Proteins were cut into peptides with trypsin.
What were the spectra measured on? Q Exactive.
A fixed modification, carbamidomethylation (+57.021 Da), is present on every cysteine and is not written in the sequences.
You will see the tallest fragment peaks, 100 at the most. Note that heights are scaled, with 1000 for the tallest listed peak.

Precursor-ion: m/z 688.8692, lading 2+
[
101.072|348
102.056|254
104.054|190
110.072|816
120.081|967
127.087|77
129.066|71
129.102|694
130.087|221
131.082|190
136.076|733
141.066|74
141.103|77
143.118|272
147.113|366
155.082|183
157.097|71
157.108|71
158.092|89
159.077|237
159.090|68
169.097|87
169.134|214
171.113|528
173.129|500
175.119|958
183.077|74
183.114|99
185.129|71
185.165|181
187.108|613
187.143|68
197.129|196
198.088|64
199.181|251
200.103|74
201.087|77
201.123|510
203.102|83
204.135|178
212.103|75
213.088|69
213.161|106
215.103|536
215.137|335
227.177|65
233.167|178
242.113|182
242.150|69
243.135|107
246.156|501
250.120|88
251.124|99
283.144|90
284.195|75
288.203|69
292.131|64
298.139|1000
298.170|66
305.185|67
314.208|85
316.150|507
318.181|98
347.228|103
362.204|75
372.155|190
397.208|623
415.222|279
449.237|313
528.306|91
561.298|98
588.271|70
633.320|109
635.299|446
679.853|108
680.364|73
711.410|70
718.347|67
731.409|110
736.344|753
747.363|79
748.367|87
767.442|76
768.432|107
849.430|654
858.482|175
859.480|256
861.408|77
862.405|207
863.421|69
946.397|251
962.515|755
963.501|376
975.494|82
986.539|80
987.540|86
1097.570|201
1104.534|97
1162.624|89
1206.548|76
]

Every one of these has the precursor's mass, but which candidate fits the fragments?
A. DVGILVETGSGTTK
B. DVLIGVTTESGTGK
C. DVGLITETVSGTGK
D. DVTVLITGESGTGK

Answer: D

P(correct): 0.99
Matched peaks: 298.139: b3-18; 962.515: y10; 736.344: y8; 129.102: y1-18; 849.430: y9; 397.208: b4-18; 187.108: a2; 215.103: b2; 316.150: b3; 635.299: y7; 147.113: y1; 449.237: y5; 415.222: b4; 102.056: imm(E); 130.087: y1-17; 204.135: y2; 679.853: precursor-18^2; 528.306: b5; 1162.624: y12; 314.208: int TVL; 362.204: y4; 680.364: precursor-17^2; 305.185: y3; 718.347: y8-18